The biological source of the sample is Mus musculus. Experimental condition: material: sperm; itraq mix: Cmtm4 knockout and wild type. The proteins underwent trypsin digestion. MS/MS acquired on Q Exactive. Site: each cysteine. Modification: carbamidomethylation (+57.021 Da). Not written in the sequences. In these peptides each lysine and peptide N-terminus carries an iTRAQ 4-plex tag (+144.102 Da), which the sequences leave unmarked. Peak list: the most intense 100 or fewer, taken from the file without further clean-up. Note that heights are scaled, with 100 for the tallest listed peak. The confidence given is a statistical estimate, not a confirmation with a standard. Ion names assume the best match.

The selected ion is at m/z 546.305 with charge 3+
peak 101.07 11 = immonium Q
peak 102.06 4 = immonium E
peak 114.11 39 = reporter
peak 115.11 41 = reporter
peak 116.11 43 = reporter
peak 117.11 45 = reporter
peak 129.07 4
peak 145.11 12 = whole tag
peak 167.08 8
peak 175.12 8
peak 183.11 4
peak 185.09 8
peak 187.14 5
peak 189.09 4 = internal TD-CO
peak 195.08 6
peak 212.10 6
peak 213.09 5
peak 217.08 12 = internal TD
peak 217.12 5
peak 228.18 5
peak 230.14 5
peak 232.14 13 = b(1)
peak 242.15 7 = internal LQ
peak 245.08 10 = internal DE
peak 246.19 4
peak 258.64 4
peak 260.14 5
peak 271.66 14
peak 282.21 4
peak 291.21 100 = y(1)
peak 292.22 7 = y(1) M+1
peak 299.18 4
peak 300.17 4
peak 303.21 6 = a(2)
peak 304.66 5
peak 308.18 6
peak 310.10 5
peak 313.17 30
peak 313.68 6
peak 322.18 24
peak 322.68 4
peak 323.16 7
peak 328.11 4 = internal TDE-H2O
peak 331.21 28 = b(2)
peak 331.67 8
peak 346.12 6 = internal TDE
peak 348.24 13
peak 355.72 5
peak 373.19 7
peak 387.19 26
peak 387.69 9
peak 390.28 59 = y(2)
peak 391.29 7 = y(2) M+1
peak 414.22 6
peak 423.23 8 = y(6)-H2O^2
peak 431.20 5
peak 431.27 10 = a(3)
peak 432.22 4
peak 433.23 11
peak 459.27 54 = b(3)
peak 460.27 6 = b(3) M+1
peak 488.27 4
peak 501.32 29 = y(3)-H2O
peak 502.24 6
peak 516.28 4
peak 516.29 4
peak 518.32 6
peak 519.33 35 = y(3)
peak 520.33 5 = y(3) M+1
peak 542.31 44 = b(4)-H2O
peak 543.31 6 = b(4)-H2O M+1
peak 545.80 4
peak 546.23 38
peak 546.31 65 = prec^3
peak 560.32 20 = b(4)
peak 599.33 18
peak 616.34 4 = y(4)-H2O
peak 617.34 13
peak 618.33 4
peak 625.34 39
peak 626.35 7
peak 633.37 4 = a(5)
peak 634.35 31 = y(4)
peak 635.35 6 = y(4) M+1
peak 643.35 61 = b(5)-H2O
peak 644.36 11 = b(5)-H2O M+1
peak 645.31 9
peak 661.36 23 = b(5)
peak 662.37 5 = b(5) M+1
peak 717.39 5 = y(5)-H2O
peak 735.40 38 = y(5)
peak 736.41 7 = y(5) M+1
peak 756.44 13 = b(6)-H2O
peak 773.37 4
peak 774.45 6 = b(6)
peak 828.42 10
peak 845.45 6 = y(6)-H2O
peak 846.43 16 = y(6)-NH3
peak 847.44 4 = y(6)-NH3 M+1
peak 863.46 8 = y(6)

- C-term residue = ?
  Lysine, symbol K.

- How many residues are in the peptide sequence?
  The peptide has 12 residues.

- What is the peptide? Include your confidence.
  - SVQTTLQTDEVK (near certain, 99%)